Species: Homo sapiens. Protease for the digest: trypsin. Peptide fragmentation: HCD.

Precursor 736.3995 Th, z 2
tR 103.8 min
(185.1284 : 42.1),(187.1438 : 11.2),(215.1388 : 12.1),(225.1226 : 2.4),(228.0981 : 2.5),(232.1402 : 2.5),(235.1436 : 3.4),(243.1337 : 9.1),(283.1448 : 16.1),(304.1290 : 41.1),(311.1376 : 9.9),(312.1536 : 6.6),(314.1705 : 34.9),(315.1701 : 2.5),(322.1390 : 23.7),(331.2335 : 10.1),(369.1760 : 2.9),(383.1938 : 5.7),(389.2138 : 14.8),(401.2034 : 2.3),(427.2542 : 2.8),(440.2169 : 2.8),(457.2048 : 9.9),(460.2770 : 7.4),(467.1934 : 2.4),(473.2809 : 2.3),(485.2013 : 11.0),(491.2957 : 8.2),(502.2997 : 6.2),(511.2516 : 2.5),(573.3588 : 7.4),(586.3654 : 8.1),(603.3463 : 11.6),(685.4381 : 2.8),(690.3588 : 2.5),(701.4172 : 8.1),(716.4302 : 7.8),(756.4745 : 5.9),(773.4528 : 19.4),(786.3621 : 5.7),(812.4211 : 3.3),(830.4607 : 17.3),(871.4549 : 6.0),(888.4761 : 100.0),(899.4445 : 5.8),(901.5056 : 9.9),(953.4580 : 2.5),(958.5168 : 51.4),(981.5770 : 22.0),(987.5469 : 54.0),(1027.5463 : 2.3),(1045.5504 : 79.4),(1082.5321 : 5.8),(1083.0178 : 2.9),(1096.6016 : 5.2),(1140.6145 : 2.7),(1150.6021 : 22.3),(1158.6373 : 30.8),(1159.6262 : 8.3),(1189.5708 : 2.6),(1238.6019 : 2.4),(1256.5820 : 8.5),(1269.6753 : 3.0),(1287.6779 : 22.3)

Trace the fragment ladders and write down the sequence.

In neutral form, the 2+ precursor at m/z 736.3995 has a mass of 1470.784 Da.

Start at 19.018 (water plus a proton) and follow the y series from the C-terminus:
y? 331.2335: +312.2157 = possibly R + R
y? 460.2770: +129.0435 = E
y? 573.3588: +113.0818 = L/I
y? 701.4172: +128.0584 = Q
y? 830.4607: +129.0435 = E
y? 901.5056: +71.0449 = A
y? 958.5168: +57.0112 = G
y? 1045.5504: +87.0336 = S
y? 1158.6373: +113.0869 = L/I
y? 1287.6779: +129.0406 = possibly E
Going from the last y ion to the whole peptide (MH+): 184.11 = tentatively A + L/I, order unknown

b series, N-terminal residue first, counted from a proton (1.007):
b2 185.1284: +184.1211 = tentatively A + L/I, order unknown
b3 314.1705: +129.0421 = possibly E
b4 427.2542: +113.0837 = L/I
b? 899.4445: +472.1903 = a gap, not read here

The steps fix <gap 184.1211><gap 129.0421>LSGAEQLE<gap 312.2157>, where a mass stands for residues that they leave open. Leu and Ile weigh the same, so both are written L.

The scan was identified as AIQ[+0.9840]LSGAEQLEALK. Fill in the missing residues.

184.1211 = AI (calculated 184.121)
129.0421 = Q[+0.9840] (calculated 129.043)
312.2157 = ALK (calculated 312.216)
Total: 1470.793 Da calculated, 1470.784 Da from the precursor.

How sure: 99%
Ion assignments: 185.13: b2, 314.17: b3, 331.23: y3, 427.25: b4, 460.28: y4, 573.36: y5, 701.42: y6, 830.46: y7, 871.45: a9, 899.44: b9, 901.51: y8, 958.52: y9, 1027.55: y10-H2O, 1045.55: y10, 1140.61: y11-H2O, 1158.64: y11, 1269.68: y12-H2O, 1287.68: y12